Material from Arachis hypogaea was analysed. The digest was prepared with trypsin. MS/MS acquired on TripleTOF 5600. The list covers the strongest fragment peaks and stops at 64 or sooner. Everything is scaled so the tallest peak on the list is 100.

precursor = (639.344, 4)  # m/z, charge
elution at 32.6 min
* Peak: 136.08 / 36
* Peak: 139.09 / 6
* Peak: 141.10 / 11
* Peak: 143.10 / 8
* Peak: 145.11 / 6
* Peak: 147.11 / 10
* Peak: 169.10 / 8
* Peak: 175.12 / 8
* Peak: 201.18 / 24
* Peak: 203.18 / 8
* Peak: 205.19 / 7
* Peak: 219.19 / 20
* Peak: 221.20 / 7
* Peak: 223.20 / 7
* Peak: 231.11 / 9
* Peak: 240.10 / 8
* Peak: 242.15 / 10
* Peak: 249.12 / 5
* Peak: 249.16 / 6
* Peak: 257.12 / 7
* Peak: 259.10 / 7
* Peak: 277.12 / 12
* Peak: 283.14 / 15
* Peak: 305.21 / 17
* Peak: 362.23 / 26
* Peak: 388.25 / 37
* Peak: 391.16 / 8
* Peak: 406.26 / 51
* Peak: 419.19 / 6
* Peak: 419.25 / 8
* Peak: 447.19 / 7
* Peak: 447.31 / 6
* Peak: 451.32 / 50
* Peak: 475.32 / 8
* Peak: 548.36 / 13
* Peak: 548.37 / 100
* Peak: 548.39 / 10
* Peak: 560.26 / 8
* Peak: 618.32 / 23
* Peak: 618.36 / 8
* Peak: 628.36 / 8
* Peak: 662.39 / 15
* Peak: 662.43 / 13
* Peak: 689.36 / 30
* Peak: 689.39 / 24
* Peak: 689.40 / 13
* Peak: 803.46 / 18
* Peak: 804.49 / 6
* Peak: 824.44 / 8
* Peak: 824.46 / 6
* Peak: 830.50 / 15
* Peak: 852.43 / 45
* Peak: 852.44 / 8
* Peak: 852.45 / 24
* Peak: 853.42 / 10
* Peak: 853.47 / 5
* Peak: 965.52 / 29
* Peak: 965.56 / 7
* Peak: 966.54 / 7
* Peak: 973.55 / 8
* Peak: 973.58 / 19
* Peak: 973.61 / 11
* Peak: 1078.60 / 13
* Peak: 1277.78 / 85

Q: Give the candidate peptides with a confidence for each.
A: (+304.21)-TPN(+0.98)AYILQQFENPANPK(+304.21)
Estimated confidence: 95%

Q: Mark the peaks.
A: y1 at 451.32, y2 at 548.37, y5 at 830.50, b1 at 406.26, b4 at 689.36, b5 at 852.44, b6 at 965.52, b7 at 1078.60, a2 at 475.32, a5 at 824.44, int. FEN at 391.16, immonium Y at 136.08, tag ion at 305.21

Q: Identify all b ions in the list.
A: b1, b4, b5, b6 and b7.

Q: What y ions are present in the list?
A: y1, y2 and y5.